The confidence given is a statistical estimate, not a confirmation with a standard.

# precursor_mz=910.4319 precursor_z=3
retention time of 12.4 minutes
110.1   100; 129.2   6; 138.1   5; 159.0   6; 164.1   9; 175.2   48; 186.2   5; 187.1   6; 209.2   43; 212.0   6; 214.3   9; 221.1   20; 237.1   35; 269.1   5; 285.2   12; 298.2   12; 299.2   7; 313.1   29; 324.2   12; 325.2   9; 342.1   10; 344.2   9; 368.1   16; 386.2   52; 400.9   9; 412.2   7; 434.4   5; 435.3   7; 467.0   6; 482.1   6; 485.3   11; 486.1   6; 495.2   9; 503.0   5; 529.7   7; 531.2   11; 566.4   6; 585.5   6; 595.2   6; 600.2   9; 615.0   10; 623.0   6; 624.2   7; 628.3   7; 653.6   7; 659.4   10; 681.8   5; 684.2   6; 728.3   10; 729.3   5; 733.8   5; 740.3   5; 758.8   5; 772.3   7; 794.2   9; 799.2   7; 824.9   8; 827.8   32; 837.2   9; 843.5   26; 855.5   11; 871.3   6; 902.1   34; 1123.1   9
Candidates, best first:
1. TFHVDTPEEREEWTEAIQAVADR: fairly confident, 90%
Modified residues: none
Formula: C118H177N33O42
Monoisotopic mass: 2728.2729 Da
Share of listed intensity explained: 48%
Backbone bonds with an ion: 10 of 22
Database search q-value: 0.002
Precursor neutral mass: 2728.274 Da
Order not fixed by the main ion series: T1-F2, T6-E8, R10-E15, A16-I17, A19-D22
Ion assignments:
110.1  Imm-H
159.0  Imm-W
175.2  y1
221.1  a2
344.2  y3-NH3
368.1  b3-H2O
386.2  b3
485.3  b4
531.2  y5
600.2  b5
659.4  y6
827.8  y21+++
837.2  y14++
843.5  y8
902.1  y15++
1123.1  y19++

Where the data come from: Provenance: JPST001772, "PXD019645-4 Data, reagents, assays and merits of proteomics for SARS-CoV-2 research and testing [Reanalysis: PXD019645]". Peptides were produced with trypsin as the protease. The mass spectrometer was Orbitrap Fusion Lumos. Fragment m/z values are accurate only to about 0.5.